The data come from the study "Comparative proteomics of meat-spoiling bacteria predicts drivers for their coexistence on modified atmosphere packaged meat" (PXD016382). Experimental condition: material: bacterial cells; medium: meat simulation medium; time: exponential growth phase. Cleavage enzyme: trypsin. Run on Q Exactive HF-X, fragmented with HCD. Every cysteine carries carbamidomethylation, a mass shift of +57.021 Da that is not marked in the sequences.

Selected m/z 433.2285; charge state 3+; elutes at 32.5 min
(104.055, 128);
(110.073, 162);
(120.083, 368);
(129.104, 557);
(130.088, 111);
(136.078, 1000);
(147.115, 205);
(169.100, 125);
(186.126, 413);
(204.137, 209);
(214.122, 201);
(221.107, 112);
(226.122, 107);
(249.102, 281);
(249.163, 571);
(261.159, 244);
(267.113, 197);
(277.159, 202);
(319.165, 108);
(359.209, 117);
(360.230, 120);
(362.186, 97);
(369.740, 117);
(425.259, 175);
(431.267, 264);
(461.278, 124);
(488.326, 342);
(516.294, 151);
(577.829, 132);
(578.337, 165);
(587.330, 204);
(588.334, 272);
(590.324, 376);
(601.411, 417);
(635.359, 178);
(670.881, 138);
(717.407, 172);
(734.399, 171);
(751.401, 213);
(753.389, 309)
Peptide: EKGGQYGFAVNK (prob. 99%)
Mods: none | Elemental formula: C58H88N16O18 | Explained intensity: 34% | Backbone bonds with an ion: 6 of 11 | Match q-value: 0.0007 | Observed mass: 1296.664 Da | Order not fixed by the main ion series: E1-Y6
Peak labels: imm(F) = 120.083 | y1-18 = 129.104 | y1-17 = 130.088 | imm(Y) = 136.078 | y1 = 147.115 | y2 = 261.159 | y3 = 360.230 | y4 = 431.267 | y5 = 578.337 | y6 = 635.359